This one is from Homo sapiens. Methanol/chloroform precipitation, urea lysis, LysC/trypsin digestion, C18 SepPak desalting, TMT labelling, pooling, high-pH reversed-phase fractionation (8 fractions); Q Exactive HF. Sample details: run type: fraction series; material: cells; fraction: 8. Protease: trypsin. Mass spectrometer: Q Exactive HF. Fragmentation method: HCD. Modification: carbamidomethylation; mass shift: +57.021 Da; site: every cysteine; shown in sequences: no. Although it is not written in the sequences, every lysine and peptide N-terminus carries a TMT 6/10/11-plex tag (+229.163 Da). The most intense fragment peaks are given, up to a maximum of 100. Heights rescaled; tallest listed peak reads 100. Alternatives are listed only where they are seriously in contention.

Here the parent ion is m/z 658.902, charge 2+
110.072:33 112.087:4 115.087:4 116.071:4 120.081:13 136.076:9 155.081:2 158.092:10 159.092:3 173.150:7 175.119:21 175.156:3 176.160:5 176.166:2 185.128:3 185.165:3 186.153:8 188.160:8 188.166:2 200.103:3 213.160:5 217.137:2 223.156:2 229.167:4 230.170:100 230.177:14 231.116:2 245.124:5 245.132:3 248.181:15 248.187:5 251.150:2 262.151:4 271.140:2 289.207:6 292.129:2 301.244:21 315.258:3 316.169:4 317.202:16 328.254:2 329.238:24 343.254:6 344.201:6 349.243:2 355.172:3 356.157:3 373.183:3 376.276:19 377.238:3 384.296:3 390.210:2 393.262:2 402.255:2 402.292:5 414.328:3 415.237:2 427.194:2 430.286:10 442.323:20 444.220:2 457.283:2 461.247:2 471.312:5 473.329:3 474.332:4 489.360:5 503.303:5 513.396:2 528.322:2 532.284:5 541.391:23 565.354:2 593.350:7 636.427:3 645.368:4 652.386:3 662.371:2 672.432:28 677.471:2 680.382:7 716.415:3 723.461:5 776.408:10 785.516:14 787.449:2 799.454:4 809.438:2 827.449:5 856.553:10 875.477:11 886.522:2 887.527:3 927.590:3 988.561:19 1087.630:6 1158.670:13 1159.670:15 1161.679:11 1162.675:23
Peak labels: 230.17 -> tag ion; 672.43 -> b_4; 329.24 -> b_1; 541.39 -> b_3; 175.12 -> y_1; 301.24 -> a_1; 442.32 -> b_2; 988.56 -> y_9; 785.52 -> b_5; 875.48 -> y_8; 856.55 -> b_6; 158.09 -> y_1-NH3; 776.41 -> y_7; 344.20 -> int(LVM); 245.12 -> y_2-NH3; 532.28 -> y_5; 112.09 -> imm(R-NH3); 645.37 -> y_6; 262.15 -> y_2; 316.17 -> int(MLA); 414.33 -> a_2; 927.59 -> b_7; 373.18 -> y_3-NH3; 461.25 -> y_4; 513.40 -> a_3; 457.28 -> int(LVML); 415.24 -> int(VMLA); 444.22 -> y_4-NH3; 271.14 -> int(AAQ); 390.21 -> y_3
Peptide matches:
#1 VLVMLAAQSR [99%]
Calculated monoisotopic mass: 1315.7849 Da | Matched intensity: 48% | Order not fixed by the main ion series: none